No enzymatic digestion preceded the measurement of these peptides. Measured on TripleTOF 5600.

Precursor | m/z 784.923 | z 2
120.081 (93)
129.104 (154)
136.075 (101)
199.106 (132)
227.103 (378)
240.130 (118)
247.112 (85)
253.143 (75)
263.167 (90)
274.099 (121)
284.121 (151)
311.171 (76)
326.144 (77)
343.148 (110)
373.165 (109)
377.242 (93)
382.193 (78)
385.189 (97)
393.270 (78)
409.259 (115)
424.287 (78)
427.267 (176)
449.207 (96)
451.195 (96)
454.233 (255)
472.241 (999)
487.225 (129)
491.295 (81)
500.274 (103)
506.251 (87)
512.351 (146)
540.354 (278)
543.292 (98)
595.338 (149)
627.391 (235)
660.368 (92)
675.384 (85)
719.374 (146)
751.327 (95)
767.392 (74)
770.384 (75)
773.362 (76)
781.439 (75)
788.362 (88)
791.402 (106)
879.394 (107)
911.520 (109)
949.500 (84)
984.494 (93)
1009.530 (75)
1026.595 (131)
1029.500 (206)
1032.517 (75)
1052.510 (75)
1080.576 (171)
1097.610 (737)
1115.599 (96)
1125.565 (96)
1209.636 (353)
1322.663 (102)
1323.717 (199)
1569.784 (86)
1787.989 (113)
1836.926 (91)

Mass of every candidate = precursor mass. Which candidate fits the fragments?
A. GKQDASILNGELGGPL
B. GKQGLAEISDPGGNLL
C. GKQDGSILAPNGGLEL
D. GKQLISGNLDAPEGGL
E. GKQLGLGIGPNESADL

Answer: D
How many b and y ions does each candidate match? 2 for A, 2 for B, 2 for C, 11 for D and 3 for E.

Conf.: 99%
Peaks accounted for:
PE internal	227.103
b4-H2O	409.259
b4	427.267
y5-H2O	454.233
y5	472.241
b5	540.354
y6	543.292
b6	627.391
b15 2+	719.374
b8-NH3	781.439
b9	911.520
b10-NH3	1009.530
b10	1026.595
y11	1029.500
b11-NH3	1080.576
b11	1097.610
y12-NH3	1125.565
b13	1323.717